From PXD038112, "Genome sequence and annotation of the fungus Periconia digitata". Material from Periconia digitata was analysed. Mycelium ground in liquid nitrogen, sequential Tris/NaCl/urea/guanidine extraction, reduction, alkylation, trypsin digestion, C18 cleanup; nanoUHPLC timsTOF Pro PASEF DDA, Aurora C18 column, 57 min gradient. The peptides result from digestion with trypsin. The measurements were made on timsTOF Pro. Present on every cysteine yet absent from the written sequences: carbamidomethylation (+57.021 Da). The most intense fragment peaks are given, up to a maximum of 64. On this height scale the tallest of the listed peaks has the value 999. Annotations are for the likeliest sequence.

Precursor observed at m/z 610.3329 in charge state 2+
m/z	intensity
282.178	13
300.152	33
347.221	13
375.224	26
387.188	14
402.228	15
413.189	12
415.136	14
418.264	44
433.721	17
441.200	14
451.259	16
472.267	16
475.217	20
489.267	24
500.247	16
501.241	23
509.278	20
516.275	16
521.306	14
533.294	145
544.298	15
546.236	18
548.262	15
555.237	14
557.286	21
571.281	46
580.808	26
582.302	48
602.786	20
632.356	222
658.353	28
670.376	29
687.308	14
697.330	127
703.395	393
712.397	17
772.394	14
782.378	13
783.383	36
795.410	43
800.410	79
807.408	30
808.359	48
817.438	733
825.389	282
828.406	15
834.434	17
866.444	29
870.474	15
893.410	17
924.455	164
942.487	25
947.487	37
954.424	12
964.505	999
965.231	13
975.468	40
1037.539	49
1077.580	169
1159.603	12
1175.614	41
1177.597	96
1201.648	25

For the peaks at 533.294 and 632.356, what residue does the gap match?
The gap amounts to 99.062; the matching residue is valine (V) at residue mass 99.068.

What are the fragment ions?
y4 at 418.264, y5 at 533.294, y6 at 632.356, y7 at 703.395, y8 at 817.438, y9 at 964.505, y10 at 1077.580, y8-17 at 800.410, y9-17 at 947.487, b5-17 at 500.247, b6-17 at 571.281, internal-DASL at 387.188

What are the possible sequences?
AAIFNAVDASLK
Reliability: 99%

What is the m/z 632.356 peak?
The ion observed at m/z 632.356 is y6. It represents the last 6 residues (VDASLK), charge 1+.

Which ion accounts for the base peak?
Identity of m/z 964.505: y9 - the last 9 residues (FNAVDASLK), charge 1+.

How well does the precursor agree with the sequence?
With a calculated m/z of 610.3377, the error comes to -7.9 ppm.